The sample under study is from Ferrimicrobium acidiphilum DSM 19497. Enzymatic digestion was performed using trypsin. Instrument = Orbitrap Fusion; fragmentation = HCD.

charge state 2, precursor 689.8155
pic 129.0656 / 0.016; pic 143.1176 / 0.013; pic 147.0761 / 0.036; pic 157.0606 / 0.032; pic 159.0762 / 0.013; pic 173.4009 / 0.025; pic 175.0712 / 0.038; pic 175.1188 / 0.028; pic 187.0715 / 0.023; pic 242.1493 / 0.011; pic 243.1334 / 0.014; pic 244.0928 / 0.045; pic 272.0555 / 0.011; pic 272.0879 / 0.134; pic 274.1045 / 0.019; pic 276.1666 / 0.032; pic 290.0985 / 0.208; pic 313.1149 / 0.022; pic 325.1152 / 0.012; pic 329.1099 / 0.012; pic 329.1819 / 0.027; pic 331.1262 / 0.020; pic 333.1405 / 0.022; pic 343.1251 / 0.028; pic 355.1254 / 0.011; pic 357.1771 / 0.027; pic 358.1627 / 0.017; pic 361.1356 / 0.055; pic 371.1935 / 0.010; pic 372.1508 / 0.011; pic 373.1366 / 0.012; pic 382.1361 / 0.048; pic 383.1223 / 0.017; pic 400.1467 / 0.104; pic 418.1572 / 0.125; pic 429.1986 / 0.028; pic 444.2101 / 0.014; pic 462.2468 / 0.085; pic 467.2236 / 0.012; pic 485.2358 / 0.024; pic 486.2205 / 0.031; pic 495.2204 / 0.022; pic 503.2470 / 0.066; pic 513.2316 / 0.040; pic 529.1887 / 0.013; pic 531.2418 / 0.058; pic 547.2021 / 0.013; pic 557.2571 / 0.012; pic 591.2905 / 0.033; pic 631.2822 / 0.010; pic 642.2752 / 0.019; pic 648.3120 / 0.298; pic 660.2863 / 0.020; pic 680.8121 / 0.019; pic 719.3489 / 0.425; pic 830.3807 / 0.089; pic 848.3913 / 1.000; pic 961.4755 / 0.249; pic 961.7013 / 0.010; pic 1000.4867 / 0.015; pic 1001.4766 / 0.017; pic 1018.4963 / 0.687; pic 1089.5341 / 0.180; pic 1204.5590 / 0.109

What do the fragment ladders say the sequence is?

Converting the precursor at m/z 689.8155 (2+) to neutral mass gives 1377.616 Da.

From the C-terminus, the y series, with water plus one proton (19.018) as its origin:
y1 175.1188: +156.1010 = R
y2 276.1666: +101.0478 = T
y3 462.2468: +186.0802 = W
y4 591.2905: +129.0437 = E
y5 648.3120: +57.0215 = G
y6 719.3489: +71.0369 = A
y7 848.3913: +129.0424 = E
y8 961.4755: +113.0842 = L/I
y9 1018.4963: +57.0208 = G
y10 1089.5341: +71.0378 = A
y11 1204.5590: +115.0249 = D
Beyond the last y ion, up to the whole peptide (MH+): 174.06 = maybe S + S

b series from the N-terminal end, starting value H+ (1.007):
b2 175.0712: +174.0639 = maybe S + S
b3 290.0985: +115.0273 = D
b4 361.1356: +71.0371 = A
b5 418.1572: +57.0216 = G
b6 531.2418: +113.0846 = L/I
b7 660.2863: +129.0445 = E

Partial sequence: {174.0639}DAGLEAGEWTR. Leu and Ile weigh the same, so both are written L.

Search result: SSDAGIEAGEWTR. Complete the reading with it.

The gap of 174.0639 is SS, calculated 174.064.
The whole peptide comes to 1377.616 Da, against 1377.616 measured.

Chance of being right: 0.99
Annotation: 175.1188 (y1), 276.1666 (y2), 462.2468 (y3), 591.2905 (y4), 648.3120 (y5), 719.3489 (y6), 848.3913 (y7), 961.4755 (y8), 1018.4963 (y9), 1089.5341 (y10), 1204.5590 (y11), 175.0712 (b2), 290.0985 (b3), 361.1356 (b4), 418.1572 (b5), 531.2418 (b6), 660.2863 (b7), 631.2822 (y5-NH3), 830.3807 (y7-H2O), 1000.4867 (y9-H2O), 1001.4766 (y9-NH3), 157.0606 (b2-H2O), 272.0879 (b3-H2O), 343.1251 (b4-H2O), 400.1467 (b5-H2O), 513.2316 (b6-H2O), 642.2752 (b7-H2O), 147.0761 (a2), 333.1405 (a4), 503.2470 (a6), 680.8121 (prec-H2O++), 129.0656 (int AG), 159.0762 (int DA-CO), 187.0715 (int DA), 242.1493 (int AGI), 243.1334 (int IE), 244.0928 (int DAG), 274.1045 (int SDA), 331.1262 (int SDAG), 357.1771 (int DAGI), 371.1935 (int AGIE)